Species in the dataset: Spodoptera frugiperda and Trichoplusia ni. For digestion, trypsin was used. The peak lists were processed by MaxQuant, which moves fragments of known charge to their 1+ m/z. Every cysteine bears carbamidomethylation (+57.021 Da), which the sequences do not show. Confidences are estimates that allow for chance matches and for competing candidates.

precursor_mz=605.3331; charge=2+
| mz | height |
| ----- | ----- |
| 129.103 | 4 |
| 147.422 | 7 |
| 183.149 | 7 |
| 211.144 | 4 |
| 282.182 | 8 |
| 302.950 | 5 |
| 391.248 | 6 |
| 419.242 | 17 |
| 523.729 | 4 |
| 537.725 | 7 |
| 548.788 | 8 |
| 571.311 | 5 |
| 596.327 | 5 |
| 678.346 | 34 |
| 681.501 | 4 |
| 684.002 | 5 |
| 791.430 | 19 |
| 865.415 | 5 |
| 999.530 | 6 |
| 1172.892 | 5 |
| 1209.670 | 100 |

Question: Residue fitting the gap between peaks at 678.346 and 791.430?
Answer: A difference of 113.084 is observed; it matches leucine or isoleucine (L/I), residue mass 113.084.

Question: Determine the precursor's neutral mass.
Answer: Applying (m/z − 1.00728) × 2 yields 1208.652 Da.

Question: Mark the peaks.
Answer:
| m/z | ion |
|---|---|
| 678.346 | y6 |
| 791.430 | y7 +L |
| 999.530 | y9 +AH |
| 548.788 | y10++ +P |
| 211.144 | b2 +LP |
| 282.182 | b3 +A |
| 419.242 | b4 +H |
| 129.103 | y1-H2O |
| 183.149 | a2 |
| 391.248 | a4 |
| 596.327 | parent-H2O++ |
| 1209.670 | parent |

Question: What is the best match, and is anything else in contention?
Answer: {"LPAHLTSTQNK": "99%"}

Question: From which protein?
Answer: Pericentrin isoform X1 (LOC118272101, A0A9R0D8B8, Spodoptera frugiperda), residues 1706 to 1716 (shared; other genes: 2).

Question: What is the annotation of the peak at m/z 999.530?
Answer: That peak, m/z 999.530, is y9: the last 9 residues (AHLTSTQNK), charge 1+.

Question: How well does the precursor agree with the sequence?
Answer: Calculated m/z: 605.3329; error: +0.3 ppm.